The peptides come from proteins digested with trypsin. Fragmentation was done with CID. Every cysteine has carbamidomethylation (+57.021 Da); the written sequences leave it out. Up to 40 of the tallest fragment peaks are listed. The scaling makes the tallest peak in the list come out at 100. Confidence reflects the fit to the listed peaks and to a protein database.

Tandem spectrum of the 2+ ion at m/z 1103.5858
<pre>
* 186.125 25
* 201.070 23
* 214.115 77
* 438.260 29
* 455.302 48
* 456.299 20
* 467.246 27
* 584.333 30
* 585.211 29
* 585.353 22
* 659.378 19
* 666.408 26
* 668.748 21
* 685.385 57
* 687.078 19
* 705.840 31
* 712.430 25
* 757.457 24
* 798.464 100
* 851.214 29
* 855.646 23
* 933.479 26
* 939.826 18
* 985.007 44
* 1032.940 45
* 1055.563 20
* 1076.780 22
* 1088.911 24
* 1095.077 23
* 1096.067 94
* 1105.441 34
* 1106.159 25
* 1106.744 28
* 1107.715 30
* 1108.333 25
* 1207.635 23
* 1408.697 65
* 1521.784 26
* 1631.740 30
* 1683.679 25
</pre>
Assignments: 757.457 [y7], 1408.697 [y12], 1521.784 [y13], 214.115 [b2], 455.302 [b4], 584.333 [b5], 685.385 [b6], 798.464 [b7], 1055.563 [b9], 186.125 [a2], 1095.077 [p-NH3²⁺]
Peptide call: NVKIETLPCHQEVELAAVR
How sure: very likely
Molecular formula: C95H160N28O30S
Calculated mass: 2205.1576 Da
Explained intensity: 37%
Cleavages seen: 7 of 18